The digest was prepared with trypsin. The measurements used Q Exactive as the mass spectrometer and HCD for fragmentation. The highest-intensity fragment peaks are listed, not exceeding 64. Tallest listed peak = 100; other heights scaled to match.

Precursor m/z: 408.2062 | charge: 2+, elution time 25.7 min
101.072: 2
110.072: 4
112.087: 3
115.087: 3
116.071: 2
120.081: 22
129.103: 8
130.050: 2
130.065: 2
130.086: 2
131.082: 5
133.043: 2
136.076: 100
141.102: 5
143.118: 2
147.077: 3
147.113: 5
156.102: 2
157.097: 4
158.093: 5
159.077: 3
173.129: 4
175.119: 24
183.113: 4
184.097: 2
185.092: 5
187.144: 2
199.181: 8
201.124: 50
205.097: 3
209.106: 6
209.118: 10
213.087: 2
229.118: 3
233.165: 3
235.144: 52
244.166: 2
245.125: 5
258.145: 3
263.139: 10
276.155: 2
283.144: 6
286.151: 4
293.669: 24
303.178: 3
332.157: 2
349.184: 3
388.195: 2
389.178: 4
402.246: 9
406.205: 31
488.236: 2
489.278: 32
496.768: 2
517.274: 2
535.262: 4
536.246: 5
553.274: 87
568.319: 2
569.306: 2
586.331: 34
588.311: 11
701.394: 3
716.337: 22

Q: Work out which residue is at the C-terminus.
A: Arginine [R].

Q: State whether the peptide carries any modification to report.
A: None to report.

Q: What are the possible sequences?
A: VYFGSSR
Assignment confidence: 0.99

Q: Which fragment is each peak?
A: 112.087 -> imm. R-NH3; 120.081 -> imm. F; 136.076 -> imm. Y; 158.093 -> y1-NH3; 175.119 -> y1; 205.097 -> internal FG; 235.144 -> a2; 263.139 -> b2; 332.157 -> y3-NH3; 349.184 -> y3; 388.195 -> y4-H2O; 389.178 -> y4-NH3; 406.205 -> y4; 535.262 -> y5-H2O; 536.246 -> b5-H2O; 553.274 -> y5; 716.337 -> y6

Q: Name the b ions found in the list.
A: b2.

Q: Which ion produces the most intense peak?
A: m/z 136.076 corresponds to imm. Y, i.e. the immonium ion of tyrosine.